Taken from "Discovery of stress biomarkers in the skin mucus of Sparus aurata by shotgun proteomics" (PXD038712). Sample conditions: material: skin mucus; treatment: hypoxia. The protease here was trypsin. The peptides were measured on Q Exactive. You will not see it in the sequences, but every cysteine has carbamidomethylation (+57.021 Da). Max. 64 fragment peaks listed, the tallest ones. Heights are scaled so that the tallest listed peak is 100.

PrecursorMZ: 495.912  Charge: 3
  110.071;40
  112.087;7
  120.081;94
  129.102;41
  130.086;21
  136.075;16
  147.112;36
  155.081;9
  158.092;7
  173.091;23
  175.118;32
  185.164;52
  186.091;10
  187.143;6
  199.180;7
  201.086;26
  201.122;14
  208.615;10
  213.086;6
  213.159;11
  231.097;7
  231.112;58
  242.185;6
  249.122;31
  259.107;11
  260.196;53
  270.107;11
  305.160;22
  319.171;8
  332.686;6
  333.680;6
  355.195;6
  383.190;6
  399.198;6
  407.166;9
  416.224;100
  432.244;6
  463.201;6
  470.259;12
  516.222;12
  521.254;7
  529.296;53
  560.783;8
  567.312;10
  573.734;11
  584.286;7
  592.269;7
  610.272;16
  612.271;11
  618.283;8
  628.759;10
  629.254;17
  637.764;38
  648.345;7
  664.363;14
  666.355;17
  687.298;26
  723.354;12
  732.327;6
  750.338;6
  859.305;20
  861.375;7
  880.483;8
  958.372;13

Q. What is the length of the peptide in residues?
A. 13 amino acid residues.

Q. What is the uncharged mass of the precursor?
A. 1484.714 Da, i.e. (m/z − 1.00728) × 3.

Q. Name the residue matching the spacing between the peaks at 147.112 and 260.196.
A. Observed 113.084, residue mass 113.084, matched to leucine or isoleucine (L/I).

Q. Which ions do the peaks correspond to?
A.
147.112 y1 +K
260.196 y2 +L
432.244 y4 +GD
529.296 y5 +P
666.355 y6 +H
333.680 y6 2+
880.483 y8 +TI
129.102 y1-H2O
130.086 y1-NH3
242.185 y2-H2O
648.345 y6-H2O
560.783 y10-H2O 2+
259.107 b2-H2O
249.122 a2
270.107 int PGD
383.190 int PGDL
407.166 int HPGD
110.071 immonium H
120.081 immonium F

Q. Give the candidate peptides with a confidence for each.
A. EFAEETIHPGDLK (very strong)

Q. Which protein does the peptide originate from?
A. Tyrosine--tRNA ligase (YARS1, A0A671U9R7), residues 330 to 342.

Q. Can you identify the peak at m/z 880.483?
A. That's y8 at m/z 880.483, in other words the last 8 residues (TIHPGDLK), charge 1+.

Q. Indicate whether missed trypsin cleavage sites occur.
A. The peptide contains none.

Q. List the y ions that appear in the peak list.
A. y1, y2, y4, y5, y6 and y8.